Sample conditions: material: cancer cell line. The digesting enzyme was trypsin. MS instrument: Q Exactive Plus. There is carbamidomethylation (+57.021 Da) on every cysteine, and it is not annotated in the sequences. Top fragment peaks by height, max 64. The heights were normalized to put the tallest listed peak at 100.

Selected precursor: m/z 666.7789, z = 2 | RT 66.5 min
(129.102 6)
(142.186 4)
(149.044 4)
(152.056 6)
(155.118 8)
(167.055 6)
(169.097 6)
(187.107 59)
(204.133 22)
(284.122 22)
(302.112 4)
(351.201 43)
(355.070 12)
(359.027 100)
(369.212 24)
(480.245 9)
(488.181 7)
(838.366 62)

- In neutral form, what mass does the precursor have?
  A neutral mass of 1331.543 Da follows from (m/z − 1.00728) × 2.

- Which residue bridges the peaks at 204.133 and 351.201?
  Peak-to-peak difference 147.068; matches phenylalanine (F), residue mass 147.068.

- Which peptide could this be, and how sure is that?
  DVS(ph)LGDWEFGK
Certainty: 99%

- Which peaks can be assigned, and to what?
  204.133: y2
351.201: y3
480.245: y4
838.366: y7
129.102: y1-H2O
284.122: b3-H3PO4
187.107: a2
302.112: int DW
488.181: int GDWE

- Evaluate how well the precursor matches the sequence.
  -0.2 ppm, based on a calculated m/z of 666.7790.

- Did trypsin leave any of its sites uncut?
  Zero.

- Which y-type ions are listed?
  y2, y3, y4 and y7.